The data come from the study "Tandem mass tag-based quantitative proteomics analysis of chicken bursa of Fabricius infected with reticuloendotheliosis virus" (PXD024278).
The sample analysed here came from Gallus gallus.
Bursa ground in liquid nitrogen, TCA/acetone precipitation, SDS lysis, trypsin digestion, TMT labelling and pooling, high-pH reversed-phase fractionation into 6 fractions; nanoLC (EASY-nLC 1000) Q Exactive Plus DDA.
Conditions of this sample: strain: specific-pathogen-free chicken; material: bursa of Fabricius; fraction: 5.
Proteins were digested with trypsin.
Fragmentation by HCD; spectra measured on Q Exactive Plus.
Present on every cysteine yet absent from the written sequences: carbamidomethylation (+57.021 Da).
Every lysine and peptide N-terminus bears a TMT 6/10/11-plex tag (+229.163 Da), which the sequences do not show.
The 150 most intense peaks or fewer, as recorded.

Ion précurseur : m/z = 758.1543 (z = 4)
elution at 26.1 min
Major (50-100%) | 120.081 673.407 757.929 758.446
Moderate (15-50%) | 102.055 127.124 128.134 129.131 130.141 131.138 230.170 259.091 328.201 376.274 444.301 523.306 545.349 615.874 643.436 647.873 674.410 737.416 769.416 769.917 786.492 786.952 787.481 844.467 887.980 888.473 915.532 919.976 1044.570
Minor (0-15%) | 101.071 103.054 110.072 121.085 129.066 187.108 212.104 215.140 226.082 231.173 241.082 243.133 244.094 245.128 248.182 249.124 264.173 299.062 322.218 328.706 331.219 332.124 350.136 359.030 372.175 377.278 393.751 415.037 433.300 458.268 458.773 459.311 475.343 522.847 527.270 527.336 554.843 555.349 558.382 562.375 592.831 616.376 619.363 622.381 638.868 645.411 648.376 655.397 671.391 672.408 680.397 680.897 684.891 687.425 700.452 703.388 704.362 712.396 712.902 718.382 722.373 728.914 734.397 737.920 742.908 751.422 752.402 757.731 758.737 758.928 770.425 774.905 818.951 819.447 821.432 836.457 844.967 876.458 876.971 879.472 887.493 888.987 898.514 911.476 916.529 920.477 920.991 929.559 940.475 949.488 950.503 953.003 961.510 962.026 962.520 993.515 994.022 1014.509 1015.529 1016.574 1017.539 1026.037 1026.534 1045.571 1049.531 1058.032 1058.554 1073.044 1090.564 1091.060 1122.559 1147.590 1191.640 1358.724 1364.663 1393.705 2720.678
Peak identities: 376.274 y1 +K, 523.306 y2 +M[+15.9949], 622.381 y3 +V, 751.422 y4 +E, 554.843 y5++ +K, 619.363 y6++ +E, 647.873 y7++ +G, 712.396 y8++ +E, 769.416 y9++ +N, 818.951 y10++ +V, 876.458 y11++ +D, 919.976 y12++ +S, 993.515 y13++ +F, 1058.032 y14++ +E, 1122.559 y15++ +E, 331.219 b1 +T, 444.301 b2 +I, 545.349 b3 +T, 673.407 b4 +Q, 786.492 b5 +I, 915.532 b6 +E, 1044.570 b7 +E, 1191.640 b8 +F, 1393.705 b10 +SD, 459.311 y2-CH4SO, 558.382 y3-CH4SO, 687.425 y4-CH4SO, 734.397 y4-NH3, 522.847 y5-CH4SO++, 615.874 y7-CH4SO++, 638.868 y7-H2O++, 680.397 y8-CH4SO++, 703.388 y8-H2O++, 737.416 y9-CH4SO++, 786.952 y10-CH4SO++, 844.467 y11-CH4SO++, 887.980 y12-CH4SO++, 911.476 y12-NH3++, 961.510 y13-CH4SO++, 1026.037 y14-CH4SO++, 1049.531 y14-NH3++, 1090.564 y15-CH4SO++, 527.336 b3-H2O, 655.397 b4-H2O, 898.514 b6-NH3, 645.411 a4, 1016.574 a7, 215.140 internal IT, 226.082 internal NE-H2O, 241.082 internal EE-H2O, 243.133 internal IE, 244.094 internal NE, 259.091 internal EE, 332.124 internal FSD-H2O, 350.136 internal FSD, 372.175 internal IEE, 101.071 Imm-Q, 102.055 Imm-E, 120.081 Imm-F, 230.170 cleaved tag, 127.124 reporter ion, 128.134 reporter ion, 129.131 reporter ion, 130.141 reporter ion, 131.138 reporter ion, 121.085 Imm-F iso1, 231.173 cleaved tag iso1, 377.278 y1 iso1, 555.349 y5++ iso1, 616.376 y7-CH4SO++ iso1, 648.376 y7++ iso1, 674.410 b4 iso1, 680.897 y8-CH4SO++ iso1, 712.902 y8++ iso1, 737.920 y9-CH4SO++ iso1, 769.917 y9++ iso1, 770.425 y9++ iso2, 819.447 y10++ iso1, 844.967 y11-CH4SO++ iso1, 888.473 y12-CH4SO++ iso1, 916.529 b6 iso1, 920.477 y12++ iso1, 994.022 y13++ iso1, 1026.534 y14-CH4SO++ iso1, 1045.571 b7 iso1, 1091.060 y15-CH4SO++ iso1
Shortlist:
#1 TITQIEEFSDVNEGEKEVM[+15.9949]K	0.99
PTMs: oxidation on M19 | Theoretical neutral mass: 3028.5883 Da | Mass error: -0.1 ppm | Share of listed intensity explained: 73% | Observed mass: 3028.588 Da